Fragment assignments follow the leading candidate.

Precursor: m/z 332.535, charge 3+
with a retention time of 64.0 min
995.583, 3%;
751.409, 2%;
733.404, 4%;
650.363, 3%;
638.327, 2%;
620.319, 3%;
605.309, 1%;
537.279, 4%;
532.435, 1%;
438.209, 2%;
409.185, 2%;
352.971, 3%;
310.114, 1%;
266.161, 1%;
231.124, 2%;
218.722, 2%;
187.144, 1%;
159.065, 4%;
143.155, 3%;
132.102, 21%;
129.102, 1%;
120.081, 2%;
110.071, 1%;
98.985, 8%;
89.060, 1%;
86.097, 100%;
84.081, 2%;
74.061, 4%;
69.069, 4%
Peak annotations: y1 132.10; b2 266.16; b4 438.21; b5 537.28; b6 650.36; b7 751.41; b7-18 733.40; p 995.58; int HGD 310.11; int HGDV 409.19; T immonium 74.06; K-17 immonium 84.08; L/I immonium 86.10; H immonium 110.07
Candidate: KHGDVITII, probability 0.99
Mods: none | Chemical formula: C45H78N12O13 | Bond coverage: 6 of 8 | Precursor neutral mass: 994.583 Da | Residues whose order the peaks leave open: K1-H2, G3-D4

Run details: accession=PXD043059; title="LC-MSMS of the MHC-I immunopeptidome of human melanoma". Organism(s): Homo sapiens. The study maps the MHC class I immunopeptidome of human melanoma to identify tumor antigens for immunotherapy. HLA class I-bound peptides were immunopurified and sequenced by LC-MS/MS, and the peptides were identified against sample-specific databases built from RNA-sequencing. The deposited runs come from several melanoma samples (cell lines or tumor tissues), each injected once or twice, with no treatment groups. Conditions of this sample: extract: MHC class I immunoprecipitated peptides. These are peptides measured without any protease digest. Acquisition instrument: orbitrap.